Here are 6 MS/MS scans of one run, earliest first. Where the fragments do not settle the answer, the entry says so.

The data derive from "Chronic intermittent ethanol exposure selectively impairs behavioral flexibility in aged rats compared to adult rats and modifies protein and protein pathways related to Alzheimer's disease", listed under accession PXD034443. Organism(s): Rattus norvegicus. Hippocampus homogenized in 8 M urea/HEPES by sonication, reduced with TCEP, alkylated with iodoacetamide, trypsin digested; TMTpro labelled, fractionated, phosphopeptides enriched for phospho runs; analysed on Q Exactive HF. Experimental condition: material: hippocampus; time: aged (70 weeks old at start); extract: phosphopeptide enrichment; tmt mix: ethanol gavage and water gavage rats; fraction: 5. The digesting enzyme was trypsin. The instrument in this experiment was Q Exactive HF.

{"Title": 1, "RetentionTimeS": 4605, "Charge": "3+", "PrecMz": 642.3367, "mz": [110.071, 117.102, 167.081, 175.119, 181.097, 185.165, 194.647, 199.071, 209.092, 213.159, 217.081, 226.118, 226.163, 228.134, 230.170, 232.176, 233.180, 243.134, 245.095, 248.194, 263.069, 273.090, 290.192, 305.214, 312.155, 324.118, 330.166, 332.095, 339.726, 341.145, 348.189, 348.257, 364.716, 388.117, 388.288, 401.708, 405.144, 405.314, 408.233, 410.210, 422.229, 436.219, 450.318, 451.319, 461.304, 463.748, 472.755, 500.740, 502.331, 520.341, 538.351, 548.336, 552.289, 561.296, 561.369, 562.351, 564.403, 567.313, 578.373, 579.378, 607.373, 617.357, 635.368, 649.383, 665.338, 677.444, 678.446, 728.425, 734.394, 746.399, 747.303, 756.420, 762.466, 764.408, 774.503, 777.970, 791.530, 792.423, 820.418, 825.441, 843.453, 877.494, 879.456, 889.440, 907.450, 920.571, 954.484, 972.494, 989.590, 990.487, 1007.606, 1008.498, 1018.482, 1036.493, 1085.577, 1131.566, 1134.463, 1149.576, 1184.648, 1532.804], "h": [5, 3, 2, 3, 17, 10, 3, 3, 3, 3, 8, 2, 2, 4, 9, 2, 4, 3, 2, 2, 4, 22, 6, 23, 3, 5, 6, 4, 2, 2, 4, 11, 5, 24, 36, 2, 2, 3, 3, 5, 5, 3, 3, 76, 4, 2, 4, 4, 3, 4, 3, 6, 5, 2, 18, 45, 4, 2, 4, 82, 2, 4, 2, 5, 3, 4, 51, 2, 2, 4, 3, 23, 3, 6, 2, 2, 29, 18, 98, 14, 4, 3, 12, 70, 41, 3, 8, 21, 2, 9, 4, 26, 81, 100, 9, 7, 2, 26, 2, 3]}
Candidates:
#1 [+42.0106]-T[+79.9663]M[+15.9949]DK[+304.2071]SELVQK[+304.2071] (prob. 0.99)
Peaks accounted for: {"451.319": "y1", "226.163": "y1++", "579.378": "y2", "290.192": "y2++", "678.446": "y3", "339.726": "y3++", "791.530": "y4", "920.571": "y5", "1007.606": "y6", "777.970": "y8++", "1134.463": "b6", "561.369": "y2-H2O", "562.351": "y2-NH3", "774.503": "y4-NH3", "989.590": "y6-H2O", "273.090": "b2-H3PO4", "388.117": "b3-H3PO4", "820.418": "b4-H3PO4", "907.450": "b5-H3PO4", "1036.493": "b6-H3PO4", "1149.576": "b7-H3PO4", "185.165": "int. LV-CO", "199.071": "int. SE-H2O", "213.159": "int. LV", "217.081": "int. SE", "228.134": "int. VQ", "243.134": "int. EL", "263.069": "int. M[+15.9949]D", "312.155": "int. SEL-H2O", "330.166": "int. SEL", "502.331": "int. K[+304.2071]S-H2O", "520.341": "int. K[+304.2071]S", "548.336": "int. DK[+304.2071]", "617.357": "int. DK[+304.2071]S-H2O", "635.368": "int. DK[+304.2071]S", "649.383": "int. K[+304.2071]SE", "762.466": "int. K[+304.2071]SEL", "764.408": "int. DK[+304.2071]SE", "305.214": "whole tag"}

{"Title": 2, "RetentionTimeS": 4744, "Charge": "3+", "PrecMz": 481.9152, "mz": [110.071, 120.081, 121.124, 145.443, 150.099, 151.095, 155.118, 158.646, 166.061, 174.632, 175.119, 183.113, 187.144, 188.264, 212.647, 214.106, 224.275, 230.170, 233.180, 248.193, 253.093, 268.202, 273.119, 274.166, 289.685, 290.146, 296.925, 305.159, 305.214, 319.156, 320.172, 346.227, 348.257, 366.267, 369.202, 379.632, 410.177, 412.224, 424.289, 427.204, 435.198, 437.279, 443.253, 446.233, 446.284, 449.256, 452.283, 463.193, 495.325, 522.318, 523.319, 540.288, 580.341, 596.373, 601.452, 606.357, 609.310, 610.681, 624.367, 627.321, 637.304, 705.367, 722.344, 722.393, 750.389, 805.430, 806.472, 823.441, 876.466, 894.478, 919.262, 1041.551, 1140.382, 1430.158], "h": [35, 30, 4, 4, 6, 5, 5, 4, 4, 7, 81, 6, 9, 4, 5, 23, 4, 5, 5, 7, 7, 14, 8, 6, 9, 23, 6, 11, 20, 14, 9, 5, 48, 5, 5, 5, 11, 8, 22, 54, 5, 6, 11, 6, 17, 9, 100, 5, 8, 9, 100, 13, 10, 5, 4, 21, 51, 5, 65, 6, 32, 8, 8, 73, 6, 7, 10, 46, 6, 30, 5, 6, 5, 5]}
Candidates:
#1 [+304.2071]-FATLS[+79.9663]LHDR (prob. 0.99)
Peaks accounted for: {"175.119": "y1", "290.146": "y2", "427.204": "y3", "214.106": "y3++", "540.288": "y4", "452.283": "b1", "523.319": "b2", "624.367": "b3", "273.119": "y2-NH3", "410.177": "y3-NH3", "609.310": "y5-H3PO4", "305.159": "y5-H3PO4++", "722.393": "y6-H3PO4", "823.441": "y7-H3PO4", "412.224": "y7-H3PO4++", "894.478": "y8-H3PO4", "606.357": "b3-H2O", "806.472": "b5-H3PO4", "424.289": "a1", "495.325": "a2", "596.373": "a3", "449.256": "precursor-H3PO4+++", "253.093": "int. HD", "110.071": "Imm-H", "120.081": "Imm-F", "305.214": "whole tag"}

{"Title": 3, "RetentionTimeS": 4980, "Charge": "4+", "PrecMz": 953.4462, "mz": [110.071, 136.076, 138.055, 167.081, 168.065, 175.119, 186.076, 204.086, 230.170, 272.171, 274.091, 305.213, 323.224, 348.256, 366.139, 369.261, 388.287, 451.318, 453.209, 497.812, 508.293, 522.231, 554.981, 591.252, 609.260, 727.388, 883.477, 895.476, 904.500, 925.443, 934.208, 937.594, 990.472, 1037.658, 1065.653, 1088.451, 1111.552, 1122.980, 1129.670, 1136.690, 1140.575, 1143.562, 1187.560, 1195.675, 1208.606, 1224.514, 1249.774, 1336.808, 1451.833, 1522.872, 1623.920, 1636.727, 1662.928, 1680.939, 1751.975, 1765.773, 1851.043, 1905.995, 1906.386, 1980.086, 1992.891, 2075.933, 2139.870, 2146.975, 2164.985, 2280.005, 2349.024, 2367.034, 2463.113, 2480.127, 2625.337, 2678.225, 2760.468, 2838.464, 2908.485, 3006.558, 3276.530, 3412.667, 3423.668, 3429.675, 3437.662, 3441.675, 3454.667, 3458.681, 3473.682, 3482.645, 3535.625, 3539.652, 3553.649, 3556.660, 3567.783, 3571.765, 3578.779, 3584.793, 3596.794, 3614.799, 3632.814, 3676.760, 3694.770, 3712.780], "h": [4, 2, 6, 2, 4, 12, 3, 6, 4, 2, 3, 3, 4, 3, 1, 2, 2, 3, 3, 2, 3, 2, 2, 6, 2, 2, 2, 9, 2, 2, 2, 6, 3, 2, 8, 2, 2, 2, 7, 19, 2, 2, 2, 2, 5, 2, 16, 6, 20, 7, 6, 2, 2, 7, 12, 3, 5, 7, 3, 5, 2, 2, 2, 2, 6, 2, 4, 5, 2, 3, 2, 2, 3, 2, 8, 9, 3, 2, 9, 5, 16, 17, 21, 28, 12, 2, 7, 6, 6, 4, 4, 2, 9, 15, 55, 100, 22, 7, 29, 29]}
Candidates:
#1 [+304.2071]-K[+304.2071]AEGAALSNATGAVESTSQAGDRGS[+79.9663]VSS[+79.9663]YDR (prob. 0.55)
#2 [+304.2071]-K[+304.2071]AEGAALSNATGAVESTSQAGDRGS[+79.9663]VS[+79.9663]SYDR (prob. 0.10)
The peaks do not settle the modification site.
Peaks accounted for, assuming the first: {"175.119": "y1", "453.209": "y3", "369.261": "b1++", "937.594": "b3", "497.812": "b4++", "1065.653": "b5", "1136.690": "b6", "1249.774": "b7", "1336.808": "b8", "2625.337": "b22", "2838.464": "b24", "522.231": "y4-H3PO4", "609.260": "y5-H3PO4", "1088.451": "y9-H3PO4", "1662.928": "b12-NH3", "3006.558": "b26-H3PO4", "3423.668": "b29-H3PO4", "1037.658": "a5", "136.076": "Imm-Y", "305.213": "whole tag"}

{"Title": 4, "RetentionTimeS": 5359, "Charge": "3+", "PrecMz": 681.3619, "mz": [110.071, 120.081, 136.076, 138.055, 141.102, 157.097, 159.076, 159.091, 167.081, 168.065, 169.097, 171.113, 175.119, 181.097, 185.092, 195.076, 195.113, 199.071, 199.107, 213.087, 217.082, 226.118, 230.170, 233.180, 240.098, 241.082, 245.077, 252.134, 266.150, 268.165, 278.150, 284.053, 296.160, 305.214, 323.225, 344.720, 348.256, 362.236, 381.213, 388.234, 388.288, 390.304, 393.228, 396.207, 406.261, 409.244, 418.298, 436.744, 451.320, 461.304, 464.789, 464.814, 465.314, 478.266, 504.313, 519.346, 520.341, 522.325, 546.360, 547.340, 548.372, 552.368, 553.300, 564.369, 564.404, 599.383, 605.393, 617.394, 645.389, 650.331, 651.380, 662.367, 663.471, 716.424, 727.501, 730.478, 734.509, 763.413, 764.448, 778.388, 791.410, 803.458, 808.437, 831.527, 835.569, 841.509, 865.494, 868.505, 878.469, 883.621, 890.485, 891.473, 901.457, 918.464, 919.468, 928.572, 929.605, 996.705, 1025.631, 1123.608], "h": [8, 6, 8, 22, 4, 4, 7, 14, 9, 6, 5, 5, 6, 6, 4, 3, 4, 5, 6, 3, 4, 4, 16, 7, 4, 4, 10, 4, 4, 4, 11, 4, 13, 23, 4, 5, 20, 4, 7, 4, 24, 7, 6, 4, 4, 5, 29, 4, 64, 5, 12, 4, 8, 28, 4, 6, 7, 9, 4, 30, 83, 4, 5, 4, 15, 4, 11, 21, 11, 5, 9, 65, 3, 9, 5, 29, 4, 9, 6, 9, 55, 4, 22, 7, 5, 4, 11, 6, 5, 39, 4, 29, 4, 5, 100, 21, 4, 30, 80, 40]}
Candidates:
#1 [+304.2071]-LEDEQPPTLS[+79.9663]PK[+304.2071] (prob. 0.99)
Peaks accounted for: {"451.320": "y1", "548.372": "y2", "1123.608": "y7", "418.298": "b1", "547.340": "b2", "662.367": "b3", "791.410": "b4", "919.468": "b5", "617.394": "y3-H3PO4", "730.478": "y4-H3PO4", "831.527": "y5-H3PO4", "928.572": "y6-H3PO4", "464.789": "y6-H3PO4++", "1025.631": "y7-H3PO4", "553.300": "y7-H2O++", "901.457": "b5-H2O", "390.304": "a1", "519.346": "a2", "763.413": "a4", "891.473": "a5", "171.113": "int. PT-CO", "181.097": "int. PT-H2O", "195.113": "int. PP", "199.107": "int. PT", "217.082": "int. ED-CO", "226.118": "int. QP", "245.077": "int. ED", "278.150": "int. PPT-H2O", "296.160": "int. PPT", "409.244": "int. PPTL", "305.214": "whole tag"}

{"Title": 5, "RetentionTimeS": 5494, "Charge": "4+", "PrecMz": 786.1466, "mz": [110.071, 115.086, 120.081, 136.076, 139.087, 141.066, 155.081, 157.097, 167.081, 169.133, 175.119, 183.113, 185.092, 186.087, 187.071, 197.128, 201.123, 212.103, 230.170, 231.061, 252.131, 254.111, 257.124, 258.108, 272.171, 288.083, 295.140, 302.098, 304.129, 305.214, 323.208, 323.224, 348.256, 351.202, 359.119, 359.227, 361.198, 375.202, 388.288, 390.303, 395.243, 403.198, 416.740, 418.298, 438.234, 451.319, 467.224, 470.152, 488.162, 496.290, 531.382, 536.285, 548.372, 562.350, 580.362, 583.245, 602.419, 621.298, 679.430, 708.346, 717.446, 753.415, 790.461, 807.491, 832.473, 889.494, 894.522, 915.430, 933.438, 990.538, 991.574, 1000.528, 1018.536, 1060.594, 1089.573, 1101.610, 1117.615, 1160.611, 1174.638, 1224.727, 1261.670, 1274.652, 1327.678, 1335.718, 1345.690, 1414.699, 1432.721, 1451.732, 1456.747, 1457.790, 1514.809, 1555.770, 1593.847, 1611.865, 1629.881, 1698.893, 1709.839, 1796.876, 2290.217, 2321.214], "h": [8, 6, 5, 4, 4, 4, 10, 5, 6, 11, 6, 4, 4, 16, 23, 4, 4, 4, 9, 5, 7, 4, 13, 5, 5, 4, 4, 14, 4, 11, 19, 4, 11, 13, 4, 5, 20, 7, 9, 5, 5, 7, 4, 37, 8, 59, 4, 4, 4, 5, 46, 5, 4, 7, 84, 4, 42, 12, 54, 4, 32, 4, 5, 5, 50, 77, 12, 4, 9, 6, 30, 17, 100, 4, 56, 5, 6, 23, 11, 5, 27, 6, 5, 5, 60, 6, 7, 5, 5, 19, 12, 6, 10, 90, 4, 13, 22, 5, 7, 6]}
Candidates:
#1 [+304.2071]-IIADDGEAANASPGPVSGGS[+79.9663]PSQVEK[+304.2071] (prob. 0.98)
Peaks accounted for: {"451.319": "y1", "580.362": "y2", "679.430": "y3", "807.491": "y4", "894.522": "y5", "991.574": "y6", "496.290": "y6++", "1555.770": "y12", "1709.839": "y14", "1796.876": "y15", "418.298": "b1", "531.382": "b2", "602.419": "b3", "717.446": "b4", "832.473": "b5", "889.494": "b6", "1018.536": "b7", "1089.573": "b8", "1160.611": "b9", "1274.652": "b10", "1345.690": "b11", "1432.721": "b12", "562.350": "y2-H2O", "790.461": "y4-NH3", "395.243": "y4-H2O++", "1060.594": "y7-H3PO4", "1117.615": "y8-H3PO4", "1174.638": "y9-H3PO4", "1261.670": "y10-H3PO4", "1457.790": "y12-H3PO4", "1514.809": "y13-H3PO4", "1611.865": "y14-H3PO4", "1698.893": "y15-H3PO4", "1000.528": "b7-H2O", "1327.678": "b11-H2O", "1414.699": "b12-H2O", "390.303": "a1", "990.538": "a7", "155.081": "int. PG", "157.097": "int. SP-CO", "167.081": "int. SP-H2O", "169.133": "int. PV-CO", "185.092": "int. SP", "186.087": "int. AN", "187.071": "int. AD", "197.128": "int. PV", "231.061": "int. DD", "257.124": "int. AAN", "258.108": "int. GEA", "288.083": "int. DDG", "302.098": "int. ADD", "351.202": "int. PGPV", "359.119": "int. ADDG", "438.234": "int. PGPVS", "305.214": "whole tag"}

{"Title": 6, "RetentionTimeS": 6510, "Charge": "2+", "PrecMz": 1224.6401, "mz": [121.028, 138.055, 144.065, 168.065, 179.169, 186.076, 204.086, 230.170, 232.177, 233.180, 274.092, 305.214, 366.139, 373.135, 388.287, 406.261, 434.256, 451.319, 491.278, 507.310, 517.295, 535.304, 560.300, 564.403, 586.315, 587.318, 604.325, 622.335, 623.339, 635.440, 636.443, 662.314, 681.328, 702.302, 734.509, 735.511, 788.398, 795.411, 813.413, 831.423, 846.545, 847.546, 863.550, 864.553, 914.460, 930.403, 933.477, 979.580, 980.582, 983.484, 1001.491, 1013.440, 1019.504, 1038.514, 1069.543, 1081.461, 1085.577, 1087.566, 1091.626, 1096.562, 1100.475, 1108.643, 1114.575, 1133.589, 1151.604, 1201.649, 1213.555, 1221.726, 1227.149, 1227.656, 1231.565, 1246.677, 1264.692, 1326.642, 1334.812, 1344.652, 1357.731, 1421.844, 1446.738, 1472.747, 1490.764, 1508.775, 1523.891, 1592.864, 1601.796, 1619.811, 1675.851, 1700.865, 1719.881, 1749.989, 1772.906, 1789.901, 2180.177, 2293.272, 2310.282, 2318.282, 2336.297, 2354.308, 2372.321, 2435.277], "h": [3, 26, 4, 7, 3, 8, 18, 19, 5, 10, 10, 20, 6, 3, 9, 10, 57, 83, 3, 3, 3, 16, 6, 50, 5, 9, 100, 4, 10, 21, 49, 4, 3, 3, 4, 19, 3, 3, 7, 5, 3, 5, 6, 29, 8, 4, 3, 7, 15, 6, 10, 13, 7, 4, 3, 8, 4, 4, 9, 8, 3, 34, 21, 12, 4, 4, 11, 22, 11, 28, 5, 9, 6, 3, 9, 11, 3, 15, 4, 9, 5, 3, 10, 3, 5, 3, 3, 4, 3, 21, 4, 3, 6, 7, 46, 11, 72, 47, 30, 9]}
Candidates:
#1 [+304.2071]-ETS[+79.9663]PETSLIQDEVALK[+304.2071] (prob. 0.75)
#2 [+304.2071]-ETSPET[+79.9663]SLIQDEVALK[+304.2071] (prob. 0.10)
#3 [+304.2071]-ETSPETS[+79.9663]LIQDEVALK[+304.2071] (prob. 0.10)
The peaks do not settle the modification site.
Peaks accounted for, assuming the first: {"451.319": "y1", "564.403": "y2", "635.440": "y3", "734.509": "y4", "863.550": "y5", "434.256": "b1", "535.304": "b2", "702.302": "b3", "517.295": "b2-H2O", "604.325": "b3-H3PO4", "406.261": "a1", "507.310": "a2", "373.135": "int. QDE", "305.214": "whole tag"}